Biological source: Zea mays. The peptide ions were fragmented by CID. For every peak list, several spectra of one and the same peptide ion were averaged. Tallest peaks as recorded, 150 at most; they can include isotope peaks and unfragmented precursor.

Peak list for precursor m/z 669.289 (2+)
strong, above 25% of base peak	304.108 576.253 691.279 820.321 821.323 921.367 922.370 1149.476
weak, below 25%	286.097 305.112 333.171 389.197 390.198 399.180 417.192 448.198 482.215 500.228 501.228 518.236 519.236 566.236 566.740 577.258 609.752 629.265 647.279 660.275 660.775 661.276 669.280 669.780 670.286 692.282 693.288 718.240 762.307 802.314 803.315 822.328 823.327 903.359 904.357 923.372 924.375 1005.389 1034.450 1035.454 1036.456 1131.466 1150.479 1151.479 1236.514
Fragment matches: y3 +EGK 333.171; y4 +D 448.198; y6 +GA 576.253; y7 +D 691.279; y8 +E 820.321; y9 +T 921.367; y10 +L 1034.450; y11 +D 1149.476; y12 +S 1236.514; b3 +TSD 304.108; b4 +L 417.192; b5 +T 518.236; b6 +E 647.279; b7 +D 762.307; b10 +GAD 1005.389; y8-H2O 802.314; y9-H2O 903.359; y11-H2O 1131.466; y11-H2O^2 566.236; y12-H2O^2 609.752; b3-H2O 286.097; b4-H2O 399.180; b5-H2O 500.228; b6-H2O 629.265; a4 389.197; prec-H2O^2 660.275; prec^2 669.280; b3 M+1 305.112; a4 M+1 390.198; b5-H2O M+1 501.228; b5 M+1 519.236; y11-H2O^2 M+1 566.740; y6 M+1 577.258; prec-H2O^2 M+1 660.775; prec-H2O^2 M+2 661.276; prec^2 M+1 669.780; prec^2 M+2 670.286; y7 M+1 692.282; y7 M+2 693.288; y8-H2O M+1 803.315; y8 M+1 821.323; y8 M+2 822.328; y8 M+3 823.327; y9-H2O M+1 904.357; y9 M+1 922.370; y9 M+2 923.372; y9 M+3 924.375; y10 M+1 1035.454; y10 M+2 1036.456; y11 M+1 1150.479; y11 M+2 1151.479
Peptide: TSDLTEDGADEGK - high
Modifications: none
Monoisotopic mass: 1336.5630 Da
Bonds covered: 9 of 12
Order not fixed by the main ion series: G8-A9, E11-K13